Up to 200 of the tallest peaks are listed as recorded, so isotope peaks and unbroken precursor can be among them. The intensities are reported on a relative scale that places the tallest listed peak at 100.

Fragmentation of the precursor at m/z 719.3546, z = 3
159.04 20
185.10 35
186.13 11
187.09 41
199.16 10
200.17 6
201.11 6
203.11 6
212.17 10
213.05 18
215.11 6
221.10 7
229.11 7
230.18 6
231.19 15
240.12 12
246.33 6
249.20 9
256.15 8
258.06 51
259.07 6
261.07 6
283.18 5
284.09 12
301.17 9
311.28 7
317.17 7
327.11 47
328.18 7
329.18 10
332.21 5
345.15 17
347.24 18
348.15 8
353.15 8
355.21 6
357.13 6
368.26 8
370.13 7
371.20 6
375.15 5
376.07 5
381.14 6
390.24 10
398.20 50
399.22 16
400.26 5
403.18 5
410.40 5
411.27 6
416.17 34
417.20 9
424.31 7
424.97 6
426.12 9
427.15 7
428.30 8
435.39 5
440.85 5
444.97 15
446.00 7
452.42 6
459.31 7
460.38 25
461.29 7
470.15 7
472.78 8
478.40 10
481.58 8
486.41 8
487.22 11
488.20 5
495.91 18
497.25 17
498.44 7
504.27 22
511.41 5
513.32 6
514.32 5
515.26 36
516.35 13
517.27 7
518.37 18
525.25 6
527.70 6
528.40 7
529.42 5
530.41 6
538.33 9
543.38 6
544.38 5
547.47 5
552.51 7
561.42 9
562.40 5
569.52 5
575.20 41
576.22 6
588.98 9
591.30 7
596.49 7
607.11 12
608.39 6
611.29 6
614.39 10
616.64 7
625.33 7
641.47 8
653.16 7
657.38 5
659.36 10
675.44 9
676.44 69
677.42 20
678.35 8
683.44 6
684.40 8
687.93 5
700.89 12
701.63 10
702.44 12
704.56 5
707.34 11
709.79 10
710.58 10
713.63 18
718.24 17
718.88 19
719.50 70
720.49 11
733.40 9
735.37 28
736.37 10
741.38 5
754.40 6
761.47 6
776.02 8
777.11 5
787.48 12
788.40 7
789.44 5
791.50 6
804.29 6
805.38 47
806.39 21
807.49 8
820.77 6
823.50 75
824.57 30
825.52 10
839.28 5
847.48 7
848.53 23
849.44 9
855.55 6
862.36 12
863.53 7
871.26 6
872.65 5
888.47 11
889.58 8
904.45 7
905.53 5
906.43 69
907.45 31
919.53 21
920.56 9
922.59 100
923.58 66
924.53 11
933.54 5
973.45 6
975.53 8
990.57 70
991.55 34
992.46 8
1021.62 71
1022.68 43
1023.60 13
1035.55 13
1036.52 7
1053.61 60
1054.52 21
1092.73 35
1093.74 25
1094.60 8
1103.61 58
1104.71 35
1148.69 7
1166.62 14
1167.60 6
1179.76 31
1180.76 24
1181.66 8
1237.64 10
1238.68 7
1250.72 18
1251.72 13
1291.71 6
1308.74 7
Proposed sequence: KEGYEQIAALFTETANNEK, near certain, 99%
Formula: C94H146N24O34; Theoretical neutral mass: 2155.0433 Da; Matched intensity: 32%; Cleavages seen: 13 of 18; Protein match: Rubrerythrin (Ccel_1869, B8I374); Precursor neutral mass: 2155.042 Da
Fragment matches: b9 (990.57) | y8 (906.43) | y6 or b12 2+ (676.44) | y9 (1053.61) | b10 (1103.61) | b2 (258.06) | y7 (805.38) | y5 (575.20) | b10 isotope (1104.71) | b9 isotope (991.55) | y8 isotope (907.45) | b6 (735.37) | b8 2+ or b4-H2O (460.38) | b7 (848.53) | y4 (504.27) | y9 isotope (1054.52) | y7 isotope (806.39) | b8 (919.53) | parent-H2O 3+ (713.63) | b11 (1250.72) | b9 2+ (495.91) | y10 (1166.62) | b11 isotope (1251.72) | b5 (607.11) | b2-H2O or b4 2+ (240.12) | y8-H2O (888.47) | b4 (478.40) | b6 isotope (736.37) | y3 (390.24) | y11 (1237.64) | y6-NH3 (659.36) | b7 isotope (849.44) | b8 isotope (920.56) | y8-H2O isotope (889.58) | y11 isotope (1238.68) | y12 (1308.74) | y5 isotope (576.22) | y10 isotope (1167.60)

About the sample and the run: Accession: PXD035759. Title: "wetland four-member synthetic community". Sample details: organism: Ruminiclostridium cellulolyticum + Desulfovibrio vulgaris + Methanospirillum hungatei + Methanosaeta concilii; strain: H10 + Hildenborough + JF-1 + GP6; material: cells (quad-culture cell pellet); medium: modified VM medium with 10 g/L cellulose. Proteins were cut into peptides with trypsin. Peptides were fragmented with HCD and the spectra were recorded on LTQ Orbitrap Elite. Fragment masses are of low resolution, good to about 0.5 m/z.